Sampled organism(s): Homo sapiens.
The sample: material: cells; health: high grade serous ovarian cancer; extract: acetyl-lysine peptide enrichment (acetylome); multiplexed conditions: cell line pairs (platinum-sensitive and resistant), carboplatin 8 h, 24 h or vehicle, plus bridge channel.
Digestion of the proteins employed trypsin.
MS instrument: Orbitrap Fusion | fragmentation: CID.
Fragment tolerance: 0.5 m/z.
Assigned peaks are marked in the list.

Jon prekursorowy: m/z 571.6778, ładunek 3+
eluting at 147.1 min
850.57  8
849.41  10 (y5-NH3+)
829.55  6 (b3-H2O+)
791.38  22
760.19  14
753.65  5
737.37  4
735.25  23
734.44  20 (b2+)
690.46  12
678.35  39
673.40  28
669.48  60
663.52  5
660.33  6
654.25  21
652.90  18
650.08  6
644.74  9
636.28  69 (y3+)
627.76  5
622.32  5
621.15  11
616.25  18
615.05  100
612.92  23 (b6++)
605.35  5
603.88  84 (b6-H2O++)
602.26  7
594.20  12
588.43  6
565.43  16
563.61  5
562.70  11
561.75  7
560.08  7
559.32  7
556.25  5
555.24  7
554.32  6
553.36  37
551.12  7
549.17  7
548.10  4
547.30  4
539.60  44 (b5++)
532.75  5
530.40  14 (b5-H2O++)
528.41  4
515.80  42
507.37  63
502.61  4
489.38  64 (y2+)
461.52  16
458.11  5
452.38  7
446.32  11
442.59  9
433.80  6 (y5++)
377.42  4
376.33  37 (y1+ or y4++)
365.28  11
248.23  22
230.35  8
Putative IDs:
1. [+229.1629]-M[+15.9949]K[+229.1629]LDDFIK[+229.1629], probable, 95%
PTMs: a TMT 6/10/11-plex tag on the N-terminus, oxidation on M1, a TMT 6/10/11-plex tag on K2 and a TMT 6/10/11-plex tag on K8; Mass error: -2.1 ppm; Bond coverage: 4 of 7; Organism: Homo sapiens; Stretches of unproven order: M1-K2, I7-K8